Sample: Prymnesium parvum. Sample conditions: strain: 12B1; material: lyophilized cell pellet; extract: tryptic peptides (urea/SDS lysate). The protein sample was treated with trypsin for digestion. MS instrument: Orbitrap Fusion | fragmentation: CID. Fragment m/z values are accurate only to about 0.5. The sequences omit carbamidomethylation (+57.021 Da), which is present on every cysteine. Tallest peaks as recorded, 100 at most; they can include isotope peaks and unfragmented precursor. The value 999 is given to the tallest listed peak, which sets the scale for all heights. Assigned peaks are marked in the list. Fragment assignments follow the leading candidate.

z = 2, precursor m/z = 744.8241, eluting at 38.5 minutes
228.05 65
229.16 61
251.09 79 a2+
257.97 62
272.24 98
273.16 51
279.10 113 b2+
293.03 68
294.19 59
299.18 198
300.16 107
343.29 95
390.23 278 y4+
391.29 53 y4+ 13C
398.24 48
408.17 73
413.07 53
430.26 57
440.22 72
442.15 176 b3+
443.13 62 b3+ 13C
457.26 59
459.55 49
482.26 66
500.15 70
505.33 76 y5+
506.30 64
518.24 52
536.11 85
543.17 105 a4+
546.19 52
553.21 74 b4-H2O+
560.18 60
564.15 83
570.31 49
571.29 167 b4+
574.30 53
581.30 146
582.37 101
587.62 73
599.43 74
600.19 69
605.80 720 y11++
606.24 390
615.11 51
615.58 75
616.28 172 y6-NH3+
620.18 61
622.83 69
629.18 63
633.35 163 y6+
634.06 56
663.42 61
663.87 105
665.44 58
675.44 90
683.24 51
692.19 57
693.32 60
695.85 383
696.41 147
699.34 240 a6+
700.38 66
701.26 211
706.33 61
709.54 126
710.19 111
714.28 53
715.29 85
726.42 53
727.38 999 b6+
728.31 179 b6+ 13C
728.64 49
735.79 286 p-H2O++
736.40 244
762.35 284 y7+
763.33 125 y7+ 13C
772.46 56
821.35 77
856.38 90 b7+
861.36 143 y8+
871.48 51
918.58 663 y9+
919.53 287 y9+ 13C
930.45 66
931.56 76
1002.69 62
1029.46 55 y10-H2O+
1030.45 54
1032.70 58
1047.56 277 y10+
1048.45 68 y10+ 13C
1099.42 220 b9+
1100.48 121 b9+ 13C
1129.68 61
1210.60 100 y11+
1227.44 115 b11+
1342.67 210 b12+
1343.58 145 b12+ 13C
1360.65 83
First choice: YDYEGVEKDGADK [0.99]
Mods: none
Chemical formula: C64H93N15O26
Calculated monoisotopic mass: 1487.6416 Da
Mass error: -5.4 ppm
Matched intensity: 54%
Bonds covered: 10 of 12
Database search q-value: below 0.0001
Protein: phosphoglucomutase (alpha-D-glucose-1,6-bisphosphate-dependent) (AB1Y20_004914, A0AB34J0L0)
Residues: 477-489
Observed mass: 1487.634 Da
Residues the ladder does not order: Y1-D2, G10-A11